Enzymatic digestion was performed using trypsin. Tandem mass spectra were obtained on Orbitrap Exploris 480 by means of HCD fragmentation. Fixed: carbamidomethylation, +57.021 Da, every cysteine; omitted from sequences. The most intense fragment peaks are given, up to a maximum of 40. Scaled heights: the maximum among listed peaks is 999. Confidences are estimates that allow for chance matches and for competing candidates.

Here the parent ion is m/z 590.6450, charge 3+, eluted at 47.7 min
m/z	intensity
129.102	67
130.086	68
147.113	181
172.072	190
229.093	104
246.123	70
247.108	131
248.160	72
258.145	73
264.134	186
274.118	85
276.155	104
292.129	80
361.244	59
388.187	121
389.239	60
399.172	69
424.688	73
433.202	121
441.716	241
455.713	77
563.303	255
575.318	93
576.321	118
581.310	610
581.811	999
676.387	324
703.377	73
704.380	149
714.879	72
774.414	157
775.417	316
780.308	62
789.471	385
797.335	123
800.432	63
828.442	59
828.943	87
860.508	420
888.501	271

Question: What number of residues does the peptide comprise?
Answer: 17 residues.

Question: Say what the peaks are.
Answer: y(1) +K at 147.11, y(2) +T at 248.16, y(3) +L at 361.24, y(5) +SD at 563.30, y(6) +L at 676.39, y(7) +L at 789.47, y(8) +A at 860.51, y(13)++ at 714.88, y(16)++ +GGL at 828.44, b(2) +NG at 172.07, b(3) +G at 229.09, b(8) at 797.34, b(8)++ at 399.17, b(9)++ +I at 455.71, y(1)-H2O at 129.10, y(1)-NH3 at 130.09, b(8)-NH3 at 780.31, y(16)++ 13C at 828.94

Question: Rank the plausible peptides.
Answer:
  NGGLGHM(ox)NIALLSDLTK - 99%

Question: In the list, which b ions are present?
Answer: b2, b3, b8 and b9.